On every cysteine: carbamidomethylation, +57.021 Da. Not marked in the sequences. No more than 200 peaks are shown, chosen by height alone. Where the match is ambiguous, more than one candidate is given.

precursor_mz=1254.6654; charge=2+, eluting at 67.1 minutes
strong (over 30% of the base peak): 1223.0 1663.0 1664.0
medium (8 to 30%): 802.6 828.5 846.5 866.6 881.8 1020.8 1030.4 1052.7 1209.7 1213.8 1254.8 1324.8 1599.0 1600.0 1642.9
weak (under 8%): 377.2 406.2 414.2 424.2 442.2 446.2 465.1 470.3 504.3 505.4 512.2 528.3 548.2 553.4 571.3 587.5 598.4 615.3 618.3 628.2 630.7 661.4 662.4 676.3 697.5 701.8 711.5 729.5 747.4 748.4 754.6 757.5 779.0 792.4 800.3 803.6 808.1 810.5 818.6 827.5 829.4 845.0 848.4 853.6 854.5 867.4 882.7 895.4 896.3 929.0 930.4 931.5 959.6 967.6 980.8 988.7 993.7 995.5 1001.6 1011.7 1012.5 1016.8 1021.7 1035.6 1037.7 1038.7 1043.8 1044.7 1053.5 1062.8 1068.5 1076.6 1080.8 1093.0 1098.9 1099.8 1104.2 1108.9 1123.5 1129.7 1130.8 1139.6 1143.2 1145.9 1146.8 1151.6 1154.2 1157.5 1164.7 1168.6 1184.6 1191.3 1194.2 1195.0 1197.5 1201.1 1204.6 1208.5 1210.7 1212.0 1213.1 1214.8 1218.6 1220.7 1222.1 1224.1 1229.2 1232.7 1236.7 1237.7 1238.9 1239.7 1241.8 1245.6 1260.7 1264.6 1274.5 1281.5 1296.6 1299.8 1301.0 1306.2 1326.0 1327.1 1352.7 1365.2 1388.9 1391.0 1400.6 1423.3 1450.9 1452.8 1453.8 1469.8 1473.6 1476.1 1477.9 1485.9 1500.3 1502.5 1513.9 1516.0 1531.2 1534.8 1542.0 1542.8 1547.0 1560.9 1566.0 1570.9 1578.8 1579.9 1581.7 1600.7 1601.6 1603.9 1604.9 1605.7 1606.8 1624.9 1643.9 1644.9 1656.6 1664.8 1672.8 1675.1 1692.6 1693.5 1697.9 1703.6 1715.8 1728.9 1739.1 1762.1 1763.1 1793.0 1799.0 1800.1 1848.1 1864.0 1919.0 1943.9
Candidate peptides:
#1 FTGVPGSTVPIKDTIEGFQM(+15.99)IVR (confidence 0.99)
Calculated monoisotopic mass: 2507.3094 Da | Error: +2.7 ppm | Protein's organism: Cutibacterium granulosum | Measured neutral mass: 2507.316 Da
Ion assignments:
a(4) 377.2
a(7) 618.3
b(8)-H2O 729.5
b(8) 747.4
b(8) isotope 748.4
a(9) 818.6
b(9)-H2O 828.5
b(9)-H2O isotope 829.4
b(9) 846.5
y(7) 866.6
y(7) isotope 867.4
y(15)²⁺ 881.8
b(11)-H2O 1038.7
y(19)²⁺ or b(20)-H2O²⁺ 1052.7
y(10) 1209.7
y(10) isotope 1210.7
b(13) 1299.8
b(13) isotope 1301.0
y(11) 1324.8
y(11) isotope 1326.0
y(12) 1452.8
y(12) isotope 1453.8
a(15) 1485.9
b(15) 1513.9
y(13) 1566.0
b(16)-H2O 1624.9
b(16) 1642.9
b(16) isotope 1643.9
y(14) 1663.0
y(14) isotope 1664.0
y(15) 1762.1
y(15) isotope 1763.1

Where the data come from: The sample was taken from Cutibacterium granulosum DSM 20700. Enzymatic digestion was performed using trypsin. Instrument used: Orbitrap Fusion Lumos. Fragmentation used: CID. MS2 resolution: low (0.5 m/z tolerance).